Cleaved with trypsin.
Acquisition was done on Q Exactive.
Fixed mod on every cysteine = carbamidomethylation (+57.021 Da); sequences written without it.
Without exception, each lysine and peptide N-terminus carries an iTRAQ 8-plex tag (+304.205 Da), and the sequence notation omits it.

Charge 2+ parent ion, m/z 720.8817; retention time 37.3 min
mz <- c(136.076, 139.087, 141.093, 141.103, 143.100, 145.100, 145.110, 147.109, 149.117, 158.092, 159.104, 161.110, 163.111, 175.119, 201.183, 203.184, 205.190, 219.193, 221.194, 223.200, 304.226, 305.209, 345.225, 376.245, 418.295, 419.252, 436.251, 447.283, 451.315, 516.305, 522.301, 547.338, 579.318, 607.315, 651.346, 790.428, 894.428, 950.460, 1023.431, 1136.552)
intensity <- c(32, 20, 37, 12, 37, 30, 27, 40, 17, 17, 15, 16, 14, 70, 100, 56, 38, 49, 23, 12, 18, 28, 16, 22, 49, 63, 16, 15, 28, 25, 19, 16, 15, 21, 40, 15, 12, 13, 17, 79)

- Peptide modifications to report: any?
  No, there is none to report.

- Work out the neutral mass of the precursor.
  Subtract 1.00728 from the m/z and multiply the result by 2: 1439.749 Da.

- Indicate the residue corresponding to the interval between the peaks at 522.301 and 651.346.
  The gap equals 129.045 and corresponds to glutamate (E), which has a residue mass of 129.043.

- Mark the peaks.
  1136.55 (b7-NH3) | 175.12 (y1) | 418.30 (b1) | 651.35 (y5) | 136.08 (imm Y) | 522.30 (y4) | 158.09 (y1-NH3) | 547.34 (b2) | 790.43 (b4) | 894.43 (y7)

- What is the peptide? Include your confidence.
  1. LEQDEYALR: 99%

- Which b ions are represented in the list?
  b1, b2 and b4.

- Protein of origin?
  Trifunctional enzyme subunit beta, mitochondrial (HADHB, P55084), residues 239 to 247.